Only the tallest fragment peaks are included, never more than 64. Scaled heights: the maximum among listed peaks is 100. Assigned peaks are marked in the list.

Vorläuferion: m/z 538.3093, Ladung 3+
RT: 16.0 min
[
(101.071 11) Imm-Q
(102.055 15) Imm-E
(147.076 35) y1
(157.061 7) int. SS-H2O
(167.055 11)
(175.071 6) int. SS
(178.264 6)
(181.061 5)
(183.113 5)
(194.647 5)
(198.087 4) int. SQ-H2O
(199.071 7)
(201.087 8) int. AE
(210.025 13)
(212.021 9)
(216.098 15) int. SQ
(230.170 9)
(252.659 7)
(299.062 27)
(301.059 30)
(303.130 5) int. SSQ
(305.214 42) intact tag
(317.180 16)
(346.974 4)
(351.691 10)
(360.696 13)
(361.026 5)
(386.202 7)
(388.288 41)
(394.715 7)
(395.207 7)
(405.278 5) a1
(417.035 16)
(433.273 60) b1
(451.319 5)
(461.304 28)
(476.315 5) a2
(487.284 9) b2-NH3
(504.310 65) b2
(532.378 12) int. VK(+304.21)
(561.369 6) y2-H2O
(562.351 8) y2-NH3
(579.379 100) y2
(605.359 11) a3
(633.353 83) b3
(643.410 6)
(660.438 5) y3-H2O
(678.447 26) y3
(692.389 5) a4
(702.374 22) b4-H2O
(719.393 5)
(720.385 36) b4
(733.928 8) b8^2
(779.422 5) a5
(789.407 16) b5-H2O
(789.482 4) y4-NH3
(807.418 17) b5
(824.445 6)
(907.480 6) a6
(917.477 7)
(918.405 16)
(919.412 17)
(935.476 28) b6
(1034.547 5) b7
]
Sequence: (+304.21)-QAESSQVK(+304.21)Q
Probability: 0.99
Lower-ranked matches: none found
Mods: a TMTpro tag on the N-terminus and a TMTpro tag on K8; Molecular formula: C56[13C]14H119N15[15N]4O23; Calculated mass: 1611.9077 Da; Precursor mass error: -1.0 ppm; Intensity explained: 67%; Bond coverage: 8 of 8; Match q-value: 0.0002; Protein match: Kininogen 2 (Kng2, A0A338P699); Location: 129-137; Protein's organism: Mus musculus; Neutral mass: 1611.906 Da; Residues the ladder does not order: none

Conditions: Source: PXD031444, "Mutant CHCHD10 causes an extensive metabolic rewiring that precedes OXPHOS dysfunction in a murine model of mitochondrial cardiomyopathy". The specimen is from Mus musculus. Experimental condition: material: heart. The digest was prepared with trypsin. The peptide ions were fragmented by HCD; the mass spectrometer was Orbitrap Fusion Lumos.